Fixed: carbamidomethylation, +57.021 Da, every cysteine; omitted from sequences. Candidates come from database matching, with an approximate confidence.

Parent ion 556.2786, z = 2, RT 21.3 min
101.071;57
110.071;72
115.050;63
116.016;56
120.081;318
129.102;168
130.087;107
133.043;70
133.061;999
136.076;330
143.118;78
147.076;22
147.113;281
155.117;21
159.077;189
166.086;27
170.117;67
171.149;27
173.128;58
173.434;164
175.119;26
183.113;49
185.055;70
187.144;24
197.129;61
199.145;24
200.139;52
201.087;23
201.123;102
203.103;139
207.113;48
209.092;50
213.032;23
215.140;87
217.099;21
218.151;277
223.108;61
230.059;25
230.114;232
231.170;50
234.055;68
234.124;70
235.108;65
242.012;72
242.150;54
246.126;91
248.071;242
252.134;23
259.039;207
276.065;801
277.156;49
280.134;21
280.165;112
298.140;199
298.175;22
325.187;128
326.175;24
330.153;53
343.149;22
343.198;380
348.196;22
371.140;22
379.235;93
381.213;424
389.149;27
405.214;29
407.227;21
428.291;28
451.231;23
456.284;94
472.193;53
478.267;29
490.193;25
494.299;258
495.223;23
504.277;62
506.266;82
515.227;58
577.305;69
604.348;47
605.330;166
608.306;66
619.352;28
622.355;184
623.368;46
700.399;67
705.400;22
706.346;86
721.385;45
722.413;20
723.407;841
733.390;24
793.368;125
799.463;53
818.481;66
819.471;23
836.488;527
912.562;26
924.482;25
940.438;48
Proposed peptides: {"DCLTQLYAK": "high"}
Modifications: only the fixed ones
Monoisotopic mass: 1110.5379 Da
Precursor mass error: +4.2 ppm
Matched intensity: 56%
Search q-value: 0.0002
Measured neutral mass: 1110.543 Da
Order not fixed by the main ion series: D1-C2
Peak annotations:
y(1)	147.113
y(2)	218.151
y(3)	381.213
y(4)	494.299
y(5)	622.355
y(6)	723.407
y(7)	836.488
b(2)	276.065
b(3)	389.149
b(4)	490.193
y(1)-H2O	129.102
y(1)-NH3	130.087
y(2)-H2O	200.139
y(2)-NH3	201.123
y(5)-NH3	605.330
y(6)-H2O	705.400
y(7)-H2O	818.481
b(3)-H2O	371.140
a(2)	248.071
LT-CO internal	187.144
LT-H2O internal	197.129
YA-CO internal	207.113
LT internal	215.140
TQ internal	230.114
YA internal	235.108
QL internal	242.150
LY internal	277.156
LTQ-H2O internal	325.187
LTQ internal	343.198
QLY internal	405.214
LTQL internal	456.284
imm(Q)	101.071
imm(C(cam))	133.043
imm(Y)	136.076

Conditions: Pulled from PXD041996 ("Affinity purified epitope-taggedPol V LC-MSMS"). Sample species: Arabidopsis thaliana. Recorded for this sample: strain: T87 cell line; material: cultured cells; genotype: stably expressing 3xFLAG-10xHis-NRPE1 and GFP; extract: anti-FLAG affinity purified Pol V complex; medium: JPL3 medium. The digestion used trypsin. These are HCD spectra acquired on Q Exactive.